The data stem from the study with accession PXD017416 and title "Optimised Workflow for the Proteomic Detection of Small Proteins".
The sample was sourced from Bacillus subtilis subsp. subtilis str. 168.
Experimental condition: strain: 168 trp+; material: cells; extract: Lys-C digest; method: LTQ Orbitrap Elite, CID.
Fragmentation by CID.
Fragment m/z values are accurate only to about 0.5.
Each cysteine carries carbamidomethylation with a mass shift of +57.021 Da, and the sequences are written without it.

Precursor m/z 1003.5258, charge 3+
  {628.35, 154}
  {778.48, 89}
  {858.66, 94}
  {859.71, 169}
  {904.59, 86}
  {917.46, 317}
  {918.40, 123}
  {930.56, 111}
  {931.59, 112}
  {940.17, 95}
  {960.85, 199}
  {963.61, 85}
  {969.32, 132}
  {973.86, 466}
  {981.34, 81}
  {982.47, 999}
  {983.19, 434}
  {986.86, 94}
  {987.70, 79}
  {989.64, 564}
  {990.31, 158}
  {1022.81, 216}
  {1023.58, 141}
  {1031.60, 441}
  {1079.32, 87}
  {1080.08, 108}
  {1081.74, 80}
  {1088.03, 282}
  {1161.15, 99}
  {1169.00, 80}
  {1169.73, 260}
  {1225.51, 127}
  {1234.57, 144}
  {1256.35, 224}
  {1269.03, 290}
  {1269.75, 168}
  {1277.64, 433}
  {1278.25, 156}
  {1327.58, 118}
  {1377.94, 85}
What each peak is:
859.71  y15^2
917.46  y16^2
1080.08  b20-18^2
1088.03  y19^2
1169.00  y20^2
1277.64  y22^2
Candidate: ALATVSEYLGK[Carbamyl]DYPLVINGERVETEAK
Estimated confidence: 30%
Lower-ranked matches: other (70%)
Measured neutral mass: 3007.556 Da